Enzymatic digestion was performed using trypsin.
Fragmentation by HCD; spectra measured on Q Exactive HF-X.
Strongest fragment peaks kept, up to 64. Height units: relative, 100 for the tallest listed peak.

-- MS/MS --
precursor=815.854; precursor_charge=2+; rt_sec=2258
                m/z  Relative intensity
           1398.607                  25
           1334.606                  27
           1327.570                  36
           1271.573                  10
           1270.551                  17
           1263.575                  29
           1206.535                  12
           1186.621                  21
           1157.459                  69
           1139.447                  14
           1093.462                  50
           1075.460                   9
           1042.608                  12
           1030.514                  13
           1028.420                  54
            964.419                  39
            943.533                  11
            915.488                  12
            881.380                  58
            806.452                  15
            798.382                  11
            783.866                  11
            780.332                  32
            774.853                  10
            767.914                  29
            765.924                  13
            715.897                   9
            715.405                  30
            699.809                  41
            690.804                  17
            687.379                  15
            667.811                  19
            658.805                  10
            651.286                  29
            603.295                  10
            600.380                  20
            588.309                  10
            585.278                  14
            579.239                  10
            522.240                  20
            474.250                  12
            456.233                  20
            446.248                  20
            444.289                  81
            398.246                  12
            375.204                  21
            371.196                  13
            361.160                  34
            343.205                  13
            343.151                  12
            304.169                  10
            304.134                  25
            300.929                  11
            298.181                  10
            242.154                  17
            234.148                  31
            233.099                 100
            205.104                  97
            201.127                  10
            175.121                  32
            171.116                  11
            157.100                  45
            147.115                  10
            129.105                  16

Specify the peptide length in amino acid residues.
It contains 14 residues.

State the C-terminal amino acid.
R, arginine.

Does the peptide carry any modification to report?
Yes, oxidation on M7 and oxidation on M11.

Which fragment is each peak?
* 171.12 = int. GL
* 175.12 = y_1
* 205.10 = a_2
* 233.10 = b_2
* 242.15 = int. AGL
* 304.13 = b_3
* 304.17 = y_2
* 343.15 = b_4-H2O
* 361.16 = b_4
* 371.20 = int. AGLE
* 375.20 = y_3
* 446.25 = a_5
* 456.23 = b_5-H2O
* 474.25 = b_5
* 522.24 = y_4
* 579.24 = y_9(2+)
* 585.28 = b_6-H2O
* 603.30 = b_6
* 651.29 = y_5
* 667.81 = y_12-CH4SO(2+)
* 690.80 = y_12-H2O(2+)
* 699.81 = y_12(2+)
* 780.33 = y_6
* 881.38 = y_7
* 964.42 = y_8-CH4SO
* 1028.42 = y_8
* 1093.46 = y_9-CH4SO
* 1139.45 = y_9-H2O
* 1157.46 = y_9
* 1263.58 = y_11-CH4SO
* 1270.55 = y_10
* 1327.57 = y_11
* 1334.61 = y_12-CH4SO
* 1398.61 = y_12

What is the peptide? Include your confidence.
TMAGLEM(ox)TEEM(ox)AER, 99%
Looks chimeric with: VTGSDKVEVNGVPLSK, charge 2, m/z 814.96; its peaks: y_1 147.12, b_2 201.13, y_2 234.15, y_4 444.29, b_6 588.31, y_6 600.38, b_7 687.38, b_9 915.49